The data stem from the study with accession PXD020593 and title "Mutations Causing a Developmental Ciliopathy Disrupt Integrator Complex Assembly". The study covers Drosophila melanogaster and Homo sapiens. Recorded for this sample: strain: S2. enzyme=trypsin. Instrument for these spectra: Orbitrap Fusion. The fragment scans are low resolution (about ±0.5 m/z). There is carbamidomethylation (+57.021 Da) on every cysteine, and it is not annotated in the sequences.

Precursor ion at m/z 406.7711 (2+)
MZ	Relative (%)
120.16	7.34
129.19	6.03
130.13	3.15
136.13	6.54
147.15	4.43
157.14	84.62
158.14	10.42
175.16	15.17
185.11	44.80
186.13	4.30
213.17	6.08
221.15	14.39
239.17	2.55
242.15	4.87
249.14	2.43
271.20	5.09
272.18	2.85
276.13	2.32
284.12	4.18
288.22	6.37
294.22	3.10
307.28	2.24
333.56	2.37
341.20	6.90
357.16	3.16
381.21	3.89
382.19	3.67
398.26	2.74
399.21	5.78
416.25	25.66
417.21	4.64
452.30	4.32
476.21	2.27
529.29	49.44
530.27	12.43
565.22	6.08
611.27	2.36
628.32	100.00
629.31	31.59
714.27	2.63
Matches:
1. AIVIQLR - secure, 98%
Modifications: none
Molecular formula: C37H69N11O9
Calculated mass: 811.5280 Da
Cleavages seen: 5 of 6
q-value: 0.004
Protein: FI09619p (Mad1, Q7KND8)
Position in protein: 88-94
Measured neutral mass: 811.528 Da
Stretches of unproven order: A1-I2
Ion assignments: 175.16 y1 | 288.22 y2 | 416.25 y3 | 529.29 y4 | 628.32 y5 | 185.11 b2 | 284.12 b3 | 271.20 y2-NH3 | 399.21 y3-NH3 | 611.27 y5-NH3 | 157.14 a2 | 417.21 y3 isotope | 530.27 y4 isotope | 629.31 y5 isotope